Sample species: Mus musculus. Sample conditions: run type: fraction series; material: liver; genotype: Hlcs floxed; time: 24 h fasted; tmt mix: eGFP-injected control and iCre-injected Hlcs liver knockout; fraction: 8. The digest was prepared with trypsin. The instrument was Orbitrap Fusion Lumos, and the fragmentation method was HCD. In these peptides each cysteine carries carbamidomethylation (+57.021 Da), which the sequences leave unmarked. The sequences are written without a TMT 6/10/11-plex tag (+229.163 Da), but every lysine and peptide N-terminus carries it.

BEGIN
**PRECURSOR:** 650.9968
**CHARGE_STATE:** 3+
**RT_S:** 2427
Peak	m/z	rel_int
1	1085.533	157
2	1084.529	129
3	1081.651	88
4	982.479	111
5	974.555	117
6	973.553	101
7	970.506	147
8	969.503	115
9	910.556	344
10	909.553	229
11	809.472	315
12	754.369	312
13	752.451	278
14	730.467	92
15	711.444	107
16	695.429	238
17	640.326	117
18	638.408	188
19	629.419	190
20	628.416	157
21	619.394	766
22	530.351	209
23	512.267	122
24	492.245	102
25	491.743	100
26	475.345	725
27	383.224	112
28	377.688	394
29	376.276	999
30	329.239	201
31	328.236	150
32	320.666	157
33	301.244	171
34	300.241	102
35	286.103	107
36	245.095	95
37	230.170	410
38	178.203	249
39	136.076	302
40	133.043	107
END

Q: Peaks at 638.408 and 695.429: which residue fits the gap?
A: The peaks are 57.021 apart, matching glycine (G) with residue mass 57.021.

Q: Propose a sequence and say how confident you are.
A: H[+15.9949]EQNIDCGGGYVK (90%)

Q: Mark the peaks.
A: C(cam) immonium 133.043, Y immonium 136.076, tag ion 230.170, b(3) 2+ 320.666, y(1) 376.276, b(4) 2+ 377.688, b(1) 383.224, y(2) 475.345, b(6) 2+ 491.743, b(6) 2+ M+1 492.245, b(2) 512.267, y(3) 638.408, b(3) 640.326, y(4) 695.429, y(5) 752.451, b(4) 754.369, y(6) 809.472, y(7) 969.503, b(6) 982.479, y(8) 1084.529, y(8) M+1 1085.533

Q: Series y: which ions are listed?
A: y1, y2, y3, y4, y5, y6, y7 and y8.